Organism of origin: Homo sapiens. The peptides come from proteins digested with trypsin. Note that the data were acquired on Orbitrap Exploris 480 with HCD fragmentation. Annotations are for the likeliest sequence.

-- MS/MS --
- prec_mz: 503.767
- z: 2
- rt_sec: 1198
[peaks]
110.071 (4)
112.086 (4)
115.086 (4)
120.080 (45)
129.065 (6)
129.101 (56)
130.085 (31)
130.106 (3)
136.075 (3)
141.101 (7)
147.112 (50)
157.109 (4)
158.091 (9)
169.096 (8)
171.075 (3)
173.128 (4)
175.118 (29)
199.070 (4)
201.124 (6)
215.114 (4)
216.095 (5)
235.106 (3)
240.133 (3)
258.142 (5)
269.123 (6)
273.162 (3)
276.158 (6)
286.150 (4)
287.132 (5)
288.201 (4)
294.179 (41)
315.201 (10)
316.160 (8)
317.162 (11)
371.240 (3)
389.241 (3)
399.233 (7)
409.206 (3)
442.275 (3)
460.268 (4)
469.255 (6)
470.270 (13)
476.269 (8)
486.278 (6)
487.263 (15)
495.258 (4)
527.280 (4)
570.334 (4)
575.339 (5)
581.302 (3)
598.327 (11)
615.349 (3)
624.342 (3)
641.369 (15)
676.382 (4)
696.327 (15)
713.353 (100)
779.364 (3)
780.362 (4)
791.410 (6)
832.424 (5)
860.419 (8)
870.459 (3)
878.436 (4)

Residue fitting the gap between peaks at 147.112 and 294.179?
A gap of 147.067 fits phenylalanine (F), residue mass 147.068.

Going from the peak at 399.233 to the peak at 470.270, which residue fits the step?
The spacing comes out at 71.037. That corresponds to alanine (A), residue mass 71.037.

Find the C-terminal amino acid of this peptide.
It is lysine (K).

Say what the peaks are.
y1 +K 147.112; y2 +F 294.179; y3 +D 409.206; b2 +RE 286.150; b3 +I 399.233; b4 +A 470.270; b5 +Q 598.327; b6 +D 713.353; b7 +F 860.419; y1-H2O 129.101; y1-NH3 130.085; b2-NH3 269.123; b5-NH3 581.302; b6-NH3 696.327; a3 371.240; a4 442.275; a5 570.334; a7 832.424; parent-NH3^2 495.258; R-NH3 immonium 112.086; F immonium 120.080; y1-H2O isotope 130.106

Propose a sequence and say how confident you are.
REIAQDFK (prob. 99%)

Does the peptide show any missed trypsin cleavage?
Uncut after R1; total 1.

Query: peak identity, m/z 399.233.
What appears at m/z 399.233 is b3, namely the first 3 residues (REI), charge 1+.